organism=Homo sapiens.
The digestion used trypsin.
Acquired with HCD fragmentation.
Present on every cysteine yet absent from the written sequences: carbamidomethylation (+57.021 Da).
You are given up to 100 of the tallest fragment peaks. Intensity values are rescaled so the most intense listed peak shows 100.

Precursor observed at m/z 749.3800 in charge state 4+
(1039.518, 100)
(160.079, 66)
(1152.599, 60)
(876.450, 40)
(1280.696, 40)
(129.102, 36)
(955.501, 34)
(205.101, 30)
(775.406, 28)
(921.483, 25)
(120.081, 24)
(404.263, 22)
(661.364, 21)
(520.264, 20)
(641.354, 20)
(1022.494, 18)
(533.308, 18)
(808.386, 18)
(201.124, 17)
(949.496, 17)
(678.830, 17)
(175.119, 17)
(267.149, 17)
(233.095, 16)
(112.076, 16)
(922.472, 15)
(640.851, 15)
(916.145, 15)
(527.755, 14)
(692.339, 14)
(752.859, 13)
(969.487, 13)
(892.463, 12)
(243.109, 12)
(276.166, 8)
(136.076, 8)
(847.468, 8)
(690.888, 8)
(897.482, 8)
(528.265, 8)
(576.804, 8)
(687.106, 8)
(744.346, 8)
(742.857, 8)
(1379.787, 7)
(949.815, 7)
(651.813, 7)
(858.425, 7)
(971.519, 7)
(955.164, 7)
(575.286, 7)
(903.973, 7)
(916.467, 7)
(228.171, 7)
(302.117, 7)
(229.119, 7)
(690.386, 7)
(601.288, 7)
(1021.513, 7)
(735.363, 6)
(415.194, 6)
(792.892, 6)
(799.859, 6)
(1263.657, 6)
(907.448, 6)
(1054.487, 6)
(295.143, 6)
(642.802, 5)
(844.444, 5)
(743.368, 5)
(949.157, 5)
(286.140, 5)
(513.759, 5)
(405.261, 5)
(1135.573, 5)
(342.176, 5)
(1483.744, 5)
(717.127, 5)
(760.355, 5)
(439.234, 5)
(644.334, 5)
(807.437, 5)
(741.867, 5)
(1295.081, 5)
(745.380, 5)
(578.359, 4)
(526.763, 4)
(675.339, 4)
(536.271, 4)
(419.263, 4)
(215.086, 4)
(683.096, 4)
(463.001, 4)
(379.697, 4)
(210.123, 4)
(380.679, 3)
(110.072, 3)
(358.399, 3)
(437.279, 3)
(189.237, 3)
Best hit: MTSFHRFFFTANQVKIYTNQEKTR
Posterior probability: 99%
Next best: none
Modifications: none | Monoisotopic mass: 2993.4970 Da | Precursor error: -2.0 ppm | Share of listed intensity explained: 63% | Backbone bonds with an ion: 19 of 23 | Source protein: U6 snRNA phosphodiesterase 1 (USB1, Q9BQ65) | Species: Homo sapiens | Residues whose order the peaks leave open: F4-R6, A11-N12
Labelled peaks: 110.072 H immonium | 120.081 F immonium | 136.076 Y immonium | 175.119 y1 | 205.101 a2 | 215.086 b2-H2O | 228.171 internal VK | 233.095 b2 | 243.109 internal NQ | 267.149 internal FF-CO | 276.166 y2 | 295.143 internal FF | 302.117 b3-H2O | 342.176 internal NQV | 379.697 y6-NH3++ | 380.679 b6++ | 404.263 y3 | 415.194 internal TANQ | 520.264 y8++ | 527.755 b8++ | 528.265 internal SFHR | 533.308 y4 | 576.804 y9++ | 601.288 b9++ | 640.851 y10++ | 641.354 y10++ 13C | 642.802 b10-H2O++ | 644.334 y5-NH3 | 651.813 b10++ | 661.364 y5 | 690.386 y11++ | 690.888 y11++ 13C | 744.346 b12++ | 760.355 b6 | 775.406 y6 | 799.859 b13-NH3++ | 808.386 b13++ | 876.450 y7 | 892.463 y21+++ | 897.482 y15++ | 921.483 y22+++ | 955.164 y23+++ | 969.487 b16-H2O++ | 1021.513 y8-H2O | 1022.494 y8-NH3 | 1039.518 y8 | 1054.487 b8 | 1135.573 y9-NH3 | 1152.599 y9 | 1263.657 y10-NH3 | 1280.696 y10 | 1379.787 y11